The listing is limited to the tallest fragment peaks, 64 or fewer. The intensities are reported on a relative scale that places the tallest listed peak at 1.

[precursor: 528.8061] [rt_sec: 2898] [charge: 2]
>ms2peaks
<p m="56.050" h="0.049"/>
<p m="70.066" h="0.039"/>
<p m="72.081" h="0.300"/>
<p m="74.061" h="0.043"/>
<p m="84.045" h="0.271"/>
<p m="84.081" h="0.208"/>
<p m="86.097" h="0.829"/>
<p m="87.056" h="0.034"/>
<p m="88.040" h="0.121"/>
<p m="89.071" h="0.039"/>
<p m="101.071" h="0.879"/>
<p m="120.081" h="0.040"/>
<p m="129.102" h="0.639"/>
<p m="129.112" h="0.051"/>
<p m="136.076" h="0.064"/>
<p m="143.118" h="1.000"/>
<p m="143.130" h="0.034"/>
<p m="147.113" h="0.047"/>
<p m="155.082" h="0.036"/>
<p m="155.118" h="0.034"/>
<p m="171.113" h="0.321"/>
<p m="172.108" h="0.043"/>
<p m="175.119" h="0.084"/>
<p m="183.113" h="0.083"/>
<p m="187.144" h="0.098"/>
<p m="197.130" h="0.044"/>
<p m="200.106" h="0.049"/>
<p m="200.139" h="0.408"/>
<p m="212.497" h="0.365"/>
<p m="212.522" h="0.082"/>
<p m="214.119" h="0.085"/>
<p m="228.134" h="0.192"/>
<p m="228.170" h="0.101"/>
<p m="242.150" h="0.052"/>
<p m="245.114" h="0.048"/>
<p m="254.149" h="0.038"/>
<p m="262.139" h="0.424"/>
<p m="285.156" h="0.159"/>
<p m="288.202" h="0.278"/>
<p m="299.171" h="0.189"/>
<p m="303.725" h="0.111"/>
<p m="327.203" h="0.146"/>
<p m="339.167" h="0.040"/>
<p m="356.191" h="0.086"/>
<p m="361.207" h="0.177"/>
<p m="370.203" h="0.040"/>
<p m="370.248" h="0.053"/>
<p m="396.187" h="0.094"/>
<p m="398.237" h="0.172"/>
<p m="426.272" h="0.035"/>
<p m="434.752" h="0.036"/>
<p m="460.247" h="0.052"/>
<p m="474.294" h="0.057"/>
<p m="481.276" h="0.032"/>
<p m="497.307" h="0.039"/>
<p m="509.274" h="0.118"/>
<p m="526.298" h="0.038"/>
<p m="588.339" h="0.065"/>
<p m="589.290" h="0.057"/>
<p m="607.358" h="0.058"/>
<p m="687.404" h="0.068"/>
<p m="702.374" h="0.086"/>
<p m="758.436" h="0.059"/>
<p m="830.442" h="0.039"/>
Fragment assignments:
m/z 262.139: y(2)
m/z 361.207: y(3)
m/z 474.294: y(4)
m/z 588.339: y(5)
m/z 687.404: y(6)
m/z 758.436: y(7)
m/z 171.113: b(2)
m/z 299.171: b(3)
m/z 370.203: b(4)
m/z 245.114: y(2)-NH3
m/z 434.752: y(8)-H2O^2+
m/z 143.118: a(2)
m/z 285.156: internal AVN
m/z 327.203: internal VNI
m/z 398.237: internal AVNI
m/z 426.272: internal VNIV
m/z 72.081: immonium V
m/z 84.045: immonium Q-NH3
m/z 84.081: immonium K-NH3
m/z 86.097: immonium L/I
m/z 87.056: immonium N
m/z 88.040: immonium D
m/z 101.071: immonium Q
Matches:
#1 GLQAVNIVKD (confidence 99%)
Modified residues: none
Chemical formula: C46H81N13O15
Protein match: Cold shock protein CspA (FTRO_0070450, A0A3F3H4P2)
Position in protein: 57-66
Species: Fructobacillus tropaeoli
Neutral mass: 1055.598 Da
Order taken from the database: G1-L2, K9-D10

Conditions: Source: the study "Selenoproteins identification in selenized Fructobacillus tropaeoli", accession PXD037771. Taxon: Fructobacillus tropaeoli. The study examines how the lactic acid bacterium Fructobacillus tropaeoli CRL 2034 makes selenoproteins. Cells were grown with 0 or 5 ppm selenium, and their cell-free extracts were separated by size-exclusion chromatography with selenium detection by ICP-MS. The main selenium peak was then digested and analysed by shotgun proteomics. Recorded for this sample: strain: CRL 2034; material: cell-free extract; medium: MRSf; time: 24 h growth; extract: size-exclusion chromatography selenium peak fraction, trypsin digest. Proteins were proteolysed with trypsin. Measured on Q Exactive HF (HCD).